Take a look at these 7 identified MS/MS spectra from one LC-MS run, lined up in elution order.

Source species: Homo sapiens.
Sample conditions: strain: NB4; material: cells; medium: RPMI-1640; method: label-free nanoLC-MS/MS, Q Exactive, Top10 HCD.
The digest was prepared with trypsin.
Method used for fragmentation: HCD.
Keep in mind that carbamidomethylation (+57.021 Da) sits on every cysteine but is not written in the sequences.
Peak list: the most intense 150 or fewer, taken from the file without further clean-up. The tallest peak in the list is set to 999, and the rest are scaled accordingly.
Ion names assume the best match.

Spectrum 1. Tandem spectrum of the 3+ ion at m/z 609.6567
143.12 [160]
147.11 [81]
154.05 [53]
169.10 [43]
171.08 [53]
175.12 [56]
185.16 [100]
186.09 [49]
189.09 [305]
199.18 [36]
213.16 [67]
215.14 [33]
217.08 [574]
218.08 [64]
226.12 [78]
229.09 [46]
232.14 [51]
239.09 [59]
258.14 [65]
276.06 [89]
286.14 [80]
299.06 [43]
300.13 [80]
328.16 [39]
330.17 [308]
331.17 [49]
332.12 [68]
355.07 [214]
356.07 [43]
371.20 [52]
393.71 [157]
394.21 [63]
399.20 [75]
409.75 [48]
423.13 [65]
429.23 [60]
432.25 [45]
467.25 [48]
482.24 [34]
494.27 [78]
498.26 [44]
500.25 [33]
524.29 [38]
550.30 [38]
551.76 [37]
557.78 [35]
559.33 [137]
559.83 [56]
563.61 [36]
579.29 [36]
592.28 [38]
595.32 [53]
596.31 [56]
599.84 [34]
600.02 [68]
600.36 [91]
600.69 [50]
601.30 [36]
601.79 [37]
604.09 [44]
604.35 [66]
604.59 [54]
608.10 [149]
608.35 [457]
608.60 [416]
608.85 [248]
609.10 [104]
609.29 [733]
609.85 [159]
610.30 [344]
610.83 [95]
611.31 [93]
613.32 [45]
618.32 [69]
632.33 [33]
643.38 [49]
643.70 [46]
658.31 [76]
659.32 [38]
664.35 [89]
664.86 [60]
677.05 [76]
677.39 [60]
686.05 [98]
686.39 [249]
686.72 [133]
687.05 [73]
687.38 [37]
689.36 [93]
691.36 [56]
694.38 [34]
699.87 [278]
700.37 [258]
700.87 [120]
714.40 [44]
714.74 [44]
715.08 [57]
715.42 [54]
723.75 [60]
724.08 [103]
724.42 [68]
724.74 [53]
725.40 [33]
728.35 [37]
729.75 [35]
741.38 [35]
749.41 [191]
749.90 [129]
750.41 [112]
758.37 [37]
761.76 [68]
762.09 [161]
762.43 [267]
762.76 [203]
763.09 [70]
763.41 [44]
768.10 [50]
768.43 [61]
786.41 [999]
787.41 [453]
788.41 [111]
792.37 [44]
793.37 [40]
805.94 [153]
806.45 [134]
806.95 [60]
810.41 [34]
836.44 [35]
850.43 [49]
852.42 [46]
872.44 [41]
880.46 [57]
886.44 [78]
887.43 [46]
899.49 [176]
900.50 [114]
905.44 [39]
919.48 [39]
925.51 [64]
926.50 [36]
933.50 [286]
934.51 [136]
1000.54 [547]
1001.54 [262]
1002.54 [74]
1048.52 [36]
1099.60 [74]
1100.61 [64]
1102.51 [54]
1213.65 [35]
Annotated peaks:
786.41 y7
217.08 b2
1000.54 y9
787.41 y7 isotope
330.17 b3
189.09 a2
699.87 y13++
1001.54 y9 isotope
700.37 y13++ isotope
749.41 y14++
899.49 y8
393.71 y7++
805.94 y15++
806.45 y15++ isotope
749.90 y14++ isotope
700.87 y13++ 2nd isotope
900.50 y8 isotope
750.41 y14++ 2nd isotope
788.41 y7 2nd isotope
185.16 internal-LV-CO
689.36 y6
664.35 y12++
147.11 y1
300.13 internal-ANN
226.12 internal-PAG
399.20 internal-VANN
1099.60 y10
1002.54 y9 2nd isotope
618.32 y5
213.16 internal-LV
218.08 b2 isotope
1100.61 y10 isotope
394.21 y7++ isotope
429.23 b4
806.95 y15++ 2nd isotope
664.86 y12++ isotope
691.36 y13-NH3++
596.31 b6-H2O
186.09 internal-AN
331.17 b3 isotope
229.09 internal-NN
432.25 y3
169.10 internal-PA
328.16 internal-NNV
728.35 b7
601.30 y5-NH3
1213.65 y11
215.14 internal-TL
Assignment: SELVANNVTLPAGEQ[Deamidated]RK (99%)
Modifications: deamidation on Q15; Protein: Lamina-associated polypeptide 2, isoform alpha (TMPO, P42166); Organism: Homo sapiens; Measured neutral mass: 1825.948 Da; Residues the ladder does not order: S1-E2, G13-E14, Q15-R16

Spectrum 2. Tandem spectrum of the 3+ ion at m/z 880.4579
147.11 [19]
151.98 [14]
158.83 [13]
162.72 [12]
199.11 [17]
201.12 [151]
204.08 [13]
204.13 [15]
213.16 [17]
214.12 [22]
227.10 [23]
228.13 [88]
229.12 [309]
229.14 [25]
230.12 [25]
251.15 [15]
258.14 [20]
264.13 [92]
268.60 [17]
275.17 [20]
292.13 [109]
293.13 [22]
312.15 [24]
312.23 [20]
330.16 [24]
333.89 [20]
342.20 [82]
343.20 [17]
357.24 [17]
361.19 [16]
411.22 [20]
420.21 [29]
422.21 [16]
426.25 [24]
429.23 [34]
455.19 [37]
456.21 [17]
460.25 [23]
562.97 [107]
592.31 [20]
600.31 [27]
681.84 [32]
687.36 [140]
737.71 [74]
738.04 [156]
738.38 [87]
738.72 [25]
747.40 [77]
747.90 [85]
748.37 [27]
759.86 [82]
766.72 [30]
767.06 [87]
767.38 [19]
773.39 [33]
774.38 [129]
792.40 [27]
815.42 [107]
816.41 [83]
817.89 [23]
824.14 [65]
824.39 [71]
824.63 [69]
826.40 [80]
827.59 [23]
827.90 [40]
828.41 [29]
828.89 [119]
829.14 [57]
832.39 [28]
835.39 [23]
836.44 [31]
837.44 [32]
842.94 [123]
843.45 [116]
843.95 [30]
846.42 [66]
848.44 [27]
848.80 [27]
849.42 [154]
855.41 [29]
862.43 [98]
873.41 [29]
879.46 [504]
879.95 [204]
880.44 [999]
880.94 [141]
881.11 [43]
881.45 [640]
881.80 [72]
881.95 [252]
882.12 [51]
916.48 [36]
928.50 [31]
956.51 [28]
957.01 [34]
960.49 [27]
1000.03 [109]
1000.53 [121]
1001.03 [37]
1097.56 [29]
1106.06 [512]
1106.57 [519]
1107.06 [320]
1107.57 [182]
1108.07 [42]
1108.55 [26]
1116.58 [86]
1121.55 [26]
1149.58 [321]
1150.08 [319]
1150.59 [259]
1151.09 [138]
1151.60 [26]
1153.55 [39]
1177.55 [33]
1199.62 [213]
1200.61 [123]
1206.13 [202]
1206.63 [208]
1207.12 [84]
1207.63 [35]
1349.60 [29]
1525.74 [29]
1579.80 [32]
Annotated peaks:
1106.57 y22++ isotope
1106.06 y22++
1149.58 y23++
1107.06 y22++ 2nd isotope
1150.08 y23++ isotope
229.12 b2
1150.59 y23++ 2nd isotope
1206.63 y24++ isotope
1206.13 y24++
1107.57 y22++ 3rd isotope
201.12 a2
687.36 y6
1151.09 y23++ 3rd isotope
842.94 y16++
1000.53 y20++ isotope
843.45 y16++ isotope
1000.03 y20++
815.42 y8
228.13 internal-VQ
1116.58 y11
1207.12 y24++ 2nd isotope
342.20 b3
1001.03 y20++ 2nd isotope
916.48 y9
1207.63 y24++ 3rd isotope
429.23 b4
957.01 y19++ isotope
843.95 y16++ 2nd isotope
766.72 y23+++
1097.56 y22-NH3++
956.51 y19++
230.12 b2 isotope
229.14 internal-VQ isotope
330.16 internal-Q[Deamidated]IS
312.15 internal-Q[Deamidated]IS-H2O
227.10 internal-PE
275.17 y2
411.22 b4-H2O
258.14 y2-NH3
147.11 y1
343.20 b3 isotope
199.11 internal-PE-CO
Assignment: VQ[Deamidated]ISPDSGGLPERSVSLTGAPESVQK (90%)
Modifications: deamidation on Q2; Protein: Far upstream element-binding protein 2 (KHSRP, Q92945); Organism: Homo sapiens; Measured neutral mass: 2638.352 Da; Residues the ladder does not order: V1-Q2, P5-D6, G8-L10, P11-V15, S16-L17, G19-A20, P21-V24

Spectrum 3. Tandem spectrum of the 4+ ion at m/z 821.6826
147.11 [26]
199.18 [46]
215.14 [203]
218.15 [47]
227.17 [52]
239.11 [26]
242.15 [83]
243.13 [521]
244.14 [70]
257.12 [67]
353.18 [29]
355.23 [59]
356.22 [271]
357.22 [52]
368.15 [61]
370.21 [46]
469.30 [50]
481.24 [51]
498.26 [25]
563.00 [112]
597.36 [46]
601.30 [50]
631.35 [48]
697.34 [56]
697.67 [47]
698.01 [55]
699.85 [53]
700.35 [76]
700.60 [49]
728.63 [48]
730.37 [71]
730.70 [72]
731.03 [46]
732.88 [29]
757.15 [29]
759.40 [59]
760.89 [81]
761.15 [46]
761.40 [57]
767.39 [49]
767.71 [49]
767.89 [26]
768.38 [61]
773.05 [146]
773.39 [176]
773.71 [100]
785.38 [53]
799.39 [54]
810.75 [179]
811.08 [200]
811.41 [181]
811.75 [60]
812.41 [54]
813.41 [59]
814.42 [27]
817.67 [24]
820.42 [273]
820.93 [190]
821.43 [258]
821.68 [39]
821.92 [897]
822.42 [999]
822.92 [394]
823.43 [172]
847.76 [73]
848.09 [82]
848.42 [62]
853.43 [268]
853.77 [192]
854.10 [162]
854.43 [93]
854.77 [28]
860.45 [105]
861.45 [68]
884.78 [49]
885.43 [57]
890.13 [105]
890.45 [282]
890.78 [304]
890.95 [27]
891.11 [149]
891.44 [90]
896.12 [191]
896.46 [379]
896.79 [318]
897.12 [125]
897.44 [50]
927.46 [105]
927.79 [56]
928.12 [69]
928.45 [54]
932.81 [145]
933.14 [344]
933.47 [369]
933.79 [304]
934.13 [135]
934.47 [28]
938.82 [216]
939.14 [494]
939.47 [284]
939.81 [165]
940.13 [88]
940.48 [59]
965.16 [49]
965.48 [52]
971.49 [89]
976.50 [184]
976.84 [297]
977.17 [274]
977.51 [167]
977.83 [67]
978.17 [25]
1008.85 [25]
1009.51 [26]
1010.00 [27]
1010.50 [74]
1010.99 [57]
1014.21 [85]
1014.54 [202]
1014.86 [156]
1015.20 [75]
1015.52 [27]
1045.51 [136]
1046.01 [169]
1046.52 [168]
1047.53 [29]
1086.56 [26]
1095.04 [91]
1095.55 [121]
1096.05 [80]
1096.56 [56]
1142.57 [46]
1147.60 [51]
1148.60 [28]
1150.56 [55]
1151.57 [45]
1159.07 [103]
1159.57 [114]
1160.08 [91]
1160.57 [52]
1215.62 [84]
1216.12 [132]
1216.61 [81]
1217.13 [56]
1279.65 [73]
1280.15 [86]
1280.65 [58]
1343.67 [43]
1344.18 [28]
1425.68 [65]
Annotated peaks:
243.13 b2
896.46 y24+++ isotope
896.79 y24+++ 2nd isotope
976.84 y26+++ isotope
977.17 y26+++ 2nd isotope
356.22 b3
853.43 y23+++
938.82 y25+++
215.14 a2
811.08 y22+++ isotope
853.77 y23+++ isotope
896.12 y24+++
976.50 y26+++
811.41 y22+++ 2nd isotope
810.75 y22+++
773.39 y21+++ isotope
1046.01 y19++ isotope
1046.52 y19++ 2nd isotope
977.51 y26+++ 3rd isotope
854.10 y23+++ 2nd isotope
773.05 y21+++
1045.51 y19++
1216.12 y22++ isotope
897.12 y24+++ 3rd isotope
1095.55 y20++ isotope
1159.57 y21++ isotope
860.45 y7
1159.07 y21++
854.43 y23+++ 3rd isotope
1160.08 y21++ 2nd isotope
1095.04 y20++
1280.15 y23++ isotope
1215.62 y22++
242.15 internal-LQ
760.89 y27++++
1096.05 y20++ 2nd isotope
1010.50 y18++ isotope
1279.65 y23++
730.70 y20+++ isotope
730.37 y20+++
244.14 b2 isotope
861.45 y7 isotope
257.12 internal-QQ
811.75 y22+++ 3rd isotope
759.40 y6
355.23 internal-ILQ
1280.65 y23++ 2nd isotope
1010.99 y18++ 2nd isotope
761.40 y27++++ 2nd isotope
697.34 y19+++
1096.56 y20++ 3rd isotope
1150.56 y21-NH3++
698.01 y19+++ 2nd isotope
357.22 b3 isotope
227.17 internal-IL
1147.60 y10
469.30 b4
631.35 y5
697.67 y19+++ isotope
370.21 internal-LQQ
761.15 y27++++ isotope
199.18 internal-IL-CO
597.36 b5
731.03 y20+++ 2nd isotope
1343.67 y24++
1344.18 y24++ isotope
1148.60 y10 isotope
1010.00 y18++
147.11 y1
498.26 internal-LQQQ
Assignment: LEILQQQLQVANEARDSAQTSVTQAQREK selected as M+1 (90%)
Modifications: none; Protein: Nuclear mitotic apparatus protein 1 (NUMA1, Q14980); Organism: Homo sapiens; Measured neutral mass: 3282.701 Da (M+1 peak); Residues the ladder does not order: L1-E2, N12-Q19, T20-V22, A25-E28

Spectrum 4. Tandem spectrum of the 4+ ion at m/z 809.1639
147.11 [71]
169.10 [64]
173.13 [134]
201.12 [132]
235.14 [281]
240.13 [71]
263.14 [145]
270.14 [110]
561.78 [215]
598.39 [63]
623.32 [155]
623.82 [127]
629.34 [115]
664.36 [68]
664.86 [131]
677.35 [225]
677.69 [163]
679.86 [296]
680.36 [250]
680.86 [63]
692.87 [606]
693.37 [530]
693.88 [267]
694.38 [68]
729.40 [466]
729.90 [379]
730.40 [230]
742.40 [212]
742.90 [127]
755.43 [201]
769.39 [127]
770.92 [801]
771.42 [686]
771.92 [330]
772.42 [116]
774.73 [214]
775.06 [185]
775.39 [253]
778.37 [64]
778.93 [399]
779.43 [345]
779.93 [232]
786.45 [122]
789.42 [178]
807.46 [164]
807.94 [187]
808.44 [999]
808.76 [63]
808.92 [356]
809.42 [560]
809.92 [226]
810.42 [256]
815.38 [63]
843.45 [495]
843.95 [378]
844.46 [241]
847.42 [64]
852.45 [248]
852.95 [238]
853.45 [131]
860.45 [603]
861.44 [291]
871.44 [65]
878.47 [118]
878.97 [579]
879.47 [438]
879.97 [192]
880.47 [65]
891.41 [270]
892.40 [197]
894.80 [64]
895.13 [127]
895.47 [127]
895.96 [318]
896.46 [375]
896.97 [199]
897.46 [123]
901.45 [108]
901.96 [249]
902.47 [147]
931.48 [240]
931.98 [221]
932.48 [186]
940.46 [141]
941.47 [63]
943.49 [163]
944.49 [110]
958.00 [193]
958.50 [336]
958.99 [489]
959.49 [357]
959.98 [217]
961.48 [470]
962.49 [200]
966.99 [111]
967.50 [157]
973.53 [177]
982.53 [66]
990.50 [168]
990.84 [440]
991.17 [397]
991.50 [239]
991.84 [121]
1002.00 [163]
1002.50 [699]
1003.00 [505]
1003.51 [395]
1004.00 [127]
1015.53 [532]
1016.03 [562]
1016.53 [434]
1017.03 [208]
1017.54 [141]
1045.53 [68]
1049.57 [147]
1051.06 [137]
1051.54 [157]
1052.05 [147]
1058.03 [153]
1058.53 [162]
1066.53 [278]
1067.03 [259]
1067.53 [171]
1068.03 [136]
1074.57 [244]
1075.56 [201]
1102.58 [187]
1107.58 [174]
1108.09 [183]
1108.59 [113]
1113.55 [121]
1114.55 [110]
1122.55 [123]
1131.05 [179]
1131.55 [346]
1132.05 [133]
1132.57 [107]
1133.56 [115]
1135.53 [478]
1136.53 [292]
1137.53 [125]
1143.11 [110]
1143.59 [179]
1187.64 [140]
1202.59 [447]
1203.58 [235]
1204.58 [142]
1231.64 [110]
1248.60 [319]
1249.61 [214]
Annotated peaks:
1002.50 y18++
860.45 b8
878.97 y16++
1003.00 y18++ isotope
843.45 y15++
958.99 y17++
729.40 y13++
879.47 y16++ isotope
778.93 y14++
1003.51 y18++ 2nd isotope
729.90 y13++ isotope
843.95 y15++ isotope
959.49 y17++ isotope
1131.55 y20++ isotope
779.43 y14++ isotope
679.86 y12++
861.44 b8 isotope
1066.53 y19++
1067.03 y19++ isotope
680.36 y12++ isotope
844.46 y15++ 2nd isotope
779.93 y14++ 2nd isotope
730.40 y13++ 2nd isotope
879.97 y16++ 2nd isotope
1102.58 b10
1131.05 y20++
789.42 b7
973.53 b9
1067.53 y19++ 2nd isotope
1058.53 y19-NH3++ isotope
623.32 y11++
1058.03 y19-NH3++
1068.03 y19++ 3rd isotope
1132.05 y20++ 2nd isotope
1122.55 y20-NH3++
880.47 y16++ 3rd isotope
680.86 y12++ 2nd isotope
Assignment: VGKDELFALEQSCAQ[Deamidated]VVLQAANERNVSTR (85%)
Modifications: deamidation on Q15; Protein: Fascin (FSCN1, Q16658); Organism: Homo sapiens; Measured neutral mass: 3232.626 Da; Residues the ladder does not order: V1-F7, Q19-R29

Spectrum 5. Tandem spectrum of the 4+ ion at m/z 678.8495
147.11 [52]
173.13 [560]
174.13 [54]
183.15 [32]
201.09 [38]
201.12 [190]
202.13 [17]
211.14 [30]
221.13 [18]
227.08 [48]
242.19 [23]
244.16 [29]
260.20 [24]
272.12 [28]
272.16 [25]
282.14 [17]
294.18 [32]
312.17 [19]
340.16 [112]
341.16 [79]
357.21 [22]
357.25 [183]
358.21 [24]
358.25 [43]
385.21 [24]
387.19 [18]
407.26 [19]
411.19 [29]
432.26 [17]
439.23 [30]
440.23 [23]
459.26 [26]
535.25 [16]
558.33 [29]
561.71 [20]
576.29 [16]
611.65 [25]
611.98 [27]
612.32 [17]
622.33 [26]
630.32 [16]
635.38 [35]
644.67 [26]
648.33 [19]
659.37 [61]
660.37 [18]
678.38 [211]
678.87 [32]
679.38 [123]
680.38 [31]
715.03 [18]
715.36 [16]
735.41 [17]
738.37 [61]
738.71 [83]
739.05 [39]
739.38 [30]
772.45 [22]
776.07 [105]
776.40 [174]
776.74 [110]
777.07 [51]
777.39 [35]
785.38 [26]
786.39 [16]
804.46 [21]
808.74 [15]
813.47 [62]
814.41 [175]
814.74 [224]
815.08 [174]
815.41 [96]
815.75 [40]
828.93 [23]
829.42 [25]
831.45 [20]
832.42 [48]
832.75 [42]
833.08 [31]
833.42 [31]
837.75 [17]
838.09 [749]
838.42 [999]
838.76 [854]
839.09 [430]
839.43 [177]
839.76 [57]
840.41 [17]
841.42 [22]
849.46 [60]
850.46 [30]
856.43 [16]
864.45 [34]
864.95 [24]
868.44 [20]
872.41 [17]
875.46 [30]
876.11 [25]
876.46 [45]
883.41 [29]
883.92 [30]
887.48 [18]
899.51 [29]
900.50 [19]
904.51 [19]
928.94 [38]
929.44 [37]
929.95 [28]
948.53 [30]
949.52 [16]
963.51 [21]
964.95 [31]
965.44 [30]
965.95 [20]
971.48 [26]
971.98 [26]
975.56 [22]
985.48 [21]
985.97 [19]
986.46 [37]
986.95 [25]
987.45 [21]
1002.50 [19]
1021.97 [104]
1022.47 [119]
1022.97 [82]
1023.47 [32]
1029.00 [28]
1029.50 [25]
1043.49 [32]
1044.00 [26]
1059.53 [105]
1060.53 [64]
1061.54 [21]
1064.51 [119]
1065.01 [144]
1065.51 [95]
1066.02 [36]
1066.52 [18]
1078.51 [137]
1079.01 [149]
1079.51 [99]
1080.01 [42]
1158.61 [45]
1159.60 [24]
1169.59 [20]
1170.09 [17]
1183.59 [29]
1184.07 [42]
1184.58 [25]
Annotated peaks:
838.42 y22+++ isotope
838.76 y22+++ 2nd isotope
838.09 y22+++
173.13 a2
839.09 y22+++ 3rd isotope
814.74 y21+++ isotope
201.12 b2
357.25 y3
814.41 y21+++
776.40 y13-H2O++
815.08 y21+++ 2nd isotope
776.07 y20+++
815.41 y21+++ 3rd isotope
738.71 y19+++ isotope
738.37 y19+++
174.13 a2 isotope
147.11 y1
358.25 y3 isotope
739.05 y19+++ 2nd isotope
201.09 internal-EA
864.45 y15++
183.15 internal-IP-CO
739.38 y19+++ 3rd isotope
211.14 internal-IP
244.16 a3
272.16 b3
260.20 y2
864.95 y15++ isotope
828.93 y14++
242.19 y2-H2O
804.46 y7
387.19 b4
202.13 b2 isotope
Assignment: SLADIAREEASNFRSNFGYNIPLK (90%)
Modifications: none; Protein: Proteasome subunit alpha type-3 (PSMA3, P25788); Organism: Homo sapiens; Measured neutral mass: 2711.369 Da; Residues the ladder does not order: S1-L2, A6-E9, S11-F17, G18-I21

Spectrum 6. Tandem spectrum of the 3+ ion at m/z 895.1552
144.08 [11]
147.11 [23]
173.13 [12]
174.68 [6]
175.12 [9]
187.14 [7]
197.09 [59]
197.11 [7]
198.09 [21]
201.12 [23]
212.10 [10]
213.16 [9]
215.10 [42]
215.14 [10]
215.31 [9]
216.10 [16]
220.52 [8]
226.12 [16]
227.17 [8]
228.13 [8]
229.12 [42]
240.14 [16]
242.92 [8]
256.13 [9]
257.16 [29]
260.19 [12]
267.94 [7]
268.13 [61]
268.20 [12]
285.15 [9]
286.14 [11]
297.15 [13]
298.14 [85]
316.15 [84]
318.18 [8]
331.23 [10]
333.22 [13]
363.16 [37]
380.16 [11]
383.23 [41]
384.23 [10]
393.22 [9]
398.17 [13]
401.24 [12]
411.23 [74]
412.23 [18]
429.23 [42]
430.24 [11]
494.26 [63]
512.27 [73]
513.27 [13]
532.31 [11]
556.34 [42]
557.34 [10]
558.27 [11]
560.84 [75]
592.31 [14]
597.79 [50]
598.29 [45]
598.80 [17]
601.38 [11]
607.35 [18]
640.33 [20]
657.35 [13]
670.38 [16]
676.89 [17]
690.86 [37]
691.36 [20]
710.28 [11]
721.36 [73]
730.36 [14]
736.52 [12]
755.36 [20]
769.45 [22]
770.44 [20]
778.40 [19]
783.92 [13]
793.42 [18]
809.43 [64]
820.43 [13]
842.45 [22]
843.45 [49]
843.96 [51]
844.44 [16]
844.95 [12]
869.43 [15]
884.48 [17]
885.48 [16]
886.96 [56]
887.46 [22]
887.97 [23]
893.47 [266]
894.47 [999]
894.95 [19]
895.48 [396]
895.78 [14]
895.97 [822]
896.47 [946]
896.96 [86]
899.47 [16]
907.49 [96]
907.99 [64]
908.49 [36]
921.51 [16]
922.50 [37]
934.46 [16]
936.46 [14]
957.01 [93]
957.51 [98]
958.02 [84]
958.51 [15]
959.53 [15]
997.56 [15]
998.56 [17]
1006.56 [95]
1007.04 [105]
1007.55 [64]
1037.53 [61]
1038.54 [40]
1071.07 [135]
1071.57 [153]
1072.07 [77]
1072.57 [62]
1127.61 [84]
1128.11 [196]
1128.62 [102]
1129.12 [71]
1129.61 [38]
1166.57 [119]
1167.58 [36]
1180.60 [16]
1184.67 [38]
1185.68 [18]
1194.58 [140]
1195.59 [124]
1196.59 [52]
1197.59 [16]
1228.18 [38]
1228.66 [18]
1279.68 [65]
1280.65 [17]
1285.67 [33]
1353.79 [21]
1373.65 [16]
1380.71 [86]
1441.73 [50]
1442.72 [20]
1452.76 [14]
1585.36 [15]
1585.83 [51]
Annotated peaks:
1128.11 y20++ isotope
1071.57 y19++ isotope
1071.07 y19++
1007.04 b18++
1128.62 y20++ 2nd isotope
957.51 y17++ isotope
907.49 y16++
1006.56 y18++
957.01 y17++
298.14 b3-H2O
1127.61 y20++
958.02 y17++ 2nd isotope
316.15 b3
1072.07 y19++ 2nd isotope
411.23 b4-H2O
1129.12 y20++ 3rd isotope
907.99 y16++ isotope
1072.57 y19++ 3rd isotope
843.96 b15++ isotope
843.45 b15++
229.12 b2
556.34 y5
429.23 b4
908.49 y16++ 2nd isotope
147.11 y1
201.12 a2
769.45 y7
770.44 b7
778.40 b14-NH3++
412.23 b4-H2O isotope
884.48 y8
670.38 y6
885.48 y8 isotope
997.56 b9
783.92 y14-H2O++
297.15 internal-PQA
260.19 y2
401.24 a4
430.24 b4 isotope
331.23 y3
557.34 y5 isotope
Assignment: IDSILEVVQTGRTCILDVNPQALK selected as M+1 (90%)
Modifications: only the fixed ones; Protein: Protein PALS2 (PALS2, Q9NZW5); Organism: Homo sapiens; Measured neutral mass: 2682.444 Da (M+1 peak); Residues the ladder does not order: I1-D2, T10-I15, P20-Q21

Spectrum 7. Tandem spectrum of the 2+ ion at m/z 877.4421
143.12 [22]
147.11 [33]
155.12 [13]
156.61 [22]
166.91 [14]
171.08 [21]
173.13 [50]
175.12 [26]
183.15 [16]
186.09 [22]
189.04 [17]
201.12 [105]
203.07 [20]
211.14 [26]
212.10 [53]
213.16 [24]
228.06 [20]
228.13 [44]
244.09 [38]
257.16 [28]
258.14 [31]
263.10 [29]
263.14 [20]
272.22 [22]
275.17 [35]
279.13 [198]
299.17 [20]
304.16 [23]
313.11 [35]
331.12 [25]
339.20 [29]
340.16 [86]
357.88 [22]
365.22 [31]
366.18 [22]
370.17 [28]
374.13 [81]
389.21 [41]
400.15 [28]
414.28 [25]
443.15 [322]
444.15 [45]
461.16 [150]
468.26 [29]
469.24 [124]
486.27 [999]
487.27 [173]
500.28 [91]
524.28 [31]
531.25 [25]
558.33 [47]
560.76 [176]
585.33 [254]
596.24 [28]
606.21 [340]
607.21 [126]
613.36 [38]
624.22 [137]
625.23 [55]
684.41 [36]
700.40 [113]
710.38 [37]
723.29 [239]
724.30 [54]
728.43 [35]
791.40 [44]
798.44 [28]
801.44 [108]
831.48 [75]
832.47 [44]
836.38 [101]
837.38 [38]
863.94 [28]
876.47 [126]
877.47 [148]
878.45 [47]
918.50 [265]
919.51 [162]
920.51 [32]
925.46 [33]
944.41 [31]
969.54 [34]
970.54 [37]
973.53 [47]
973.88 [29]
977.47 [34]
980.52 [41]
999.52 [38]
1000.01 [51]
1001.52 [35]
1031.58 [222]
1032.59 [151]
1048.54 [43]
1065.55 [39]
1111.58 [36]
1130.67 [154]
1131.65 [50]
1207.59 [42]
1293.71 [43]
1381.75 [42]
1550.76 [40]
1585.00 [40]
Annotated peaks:
486.27 y4
606.21 b5-H2O
443.15 b4-H2O
918.50 y8
585.33 y5
723.29 b6
1031.58 y9
487.27 y4 isotope
919.51 y8 isotope
1130.67 y10
1032.59 y9 isotope
461.16 b4
624.22 b5
607.21 b5-H2O isotope
469.24 y4-NH3
201.12 internal-IS
836.38 b7
340.16 internal-PNQ
374.13 b3
831.48 y7
625.23 b5 isotope
724.30 b6 isotope
212.10 internal-PN
173.13 internal-IS-CO
1293.71 y11
389.21 y3
244.09 internal-DQ
684.41 y6
313.11 internal-DQS-H2O
275.17 y2
147.11 y1
920.51 y8 2nd isotope
258.14 y2-NH3
468.26 y4-H2O
257.16 y2-H2O
331.12 internal-DQS
213.16 internal-VI
228.06 b2-H2O
Assignment: [Carbamyl]-SDQSYVISFVVPNQK (99%)
Modifications: carbamylation on the N-terminus; Protein: Long-chain-fatty-acid--CoA ligase 4 (ACSL4, O60488); Organism: Homo sapiens; Measured neutral mass: 1752.870 Da; Residues the ladder does not order: S1-Q3